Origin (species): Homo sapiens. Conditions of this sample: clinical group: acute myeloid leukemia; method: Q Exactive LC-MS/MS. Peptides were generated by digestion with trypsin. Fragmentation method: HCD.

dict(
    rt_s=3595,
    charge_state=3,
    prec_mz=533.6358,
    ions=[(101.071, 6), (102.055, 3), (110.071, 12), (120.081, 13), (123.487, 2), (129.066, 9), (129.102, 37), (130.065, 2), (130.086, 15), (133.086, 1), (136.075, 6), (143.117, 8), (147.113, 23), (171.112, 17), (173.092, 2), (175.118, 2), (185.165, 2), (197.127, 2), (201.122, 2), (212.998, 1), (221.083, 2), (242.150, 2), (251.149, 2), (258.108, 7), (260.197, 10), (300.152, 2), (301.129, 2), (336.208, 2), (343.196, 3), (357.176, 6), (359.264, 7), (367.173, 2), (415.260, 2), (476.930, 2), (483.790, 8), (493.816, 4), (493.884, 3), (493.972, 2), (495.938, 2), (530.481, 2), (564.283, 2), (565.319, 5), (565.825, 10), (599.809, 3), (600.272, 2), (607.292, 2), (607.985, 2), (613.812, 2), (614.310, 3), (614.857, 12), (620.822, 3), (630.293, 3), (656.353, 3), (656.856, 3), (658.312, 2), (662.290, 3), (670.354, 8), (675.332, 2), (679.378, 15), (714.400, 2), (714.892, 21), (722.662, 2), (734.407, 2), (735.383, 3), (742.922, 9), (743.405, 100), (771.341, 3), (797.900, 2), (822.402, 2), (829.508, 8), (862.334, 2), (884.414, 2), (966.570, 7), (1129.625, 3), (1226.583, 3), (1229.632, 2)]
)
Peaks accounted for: 147.113: y1 +K | 260.197: y2 +I | 359.264: y3 +V | 829.508: y7 | 415.260: y7^2+ | 966.570: y8 +H | 483.790: y8^2+ | 1129.625: y9 +Y | 565.319: y9^2+ | 614.857: y10^2+ +V | 679.378: y11^2+ +E | 714.892: y12^2+ +A | 476.930: y12^3+ | 743.405: y13^2+ +G | 495.938: y13^3+ | 171.112: b2 +IG | 242.150: b3 +A | 884.414: b8 | 620.822: b11^2+ +LKN(+0.98) | 670.354: b12^2+ +V | 129.102: y1-H2O | 130.086: y1-NH3 | 734.407: y13-H2O^2+ | 143.117: a2 | 101.071: internal GA-CO | 129.066: internal GA | 258.108: internal GAE | 300.152: internal AEV | 301.129: internal YH | 343.196: internal KN(+0.98)V | 357.176: internal GAEV | 102.055: immonium E | 110.071: immonium H | 136.075: immonium Y
Candidates: {"IGAEVYHNLKN(+0.98)VIK": "70%", "IGAEVYHN(+0.98)LKNVIK": "25%"}
Species: Homo sapiens; Neutral mass: 1597.886 Da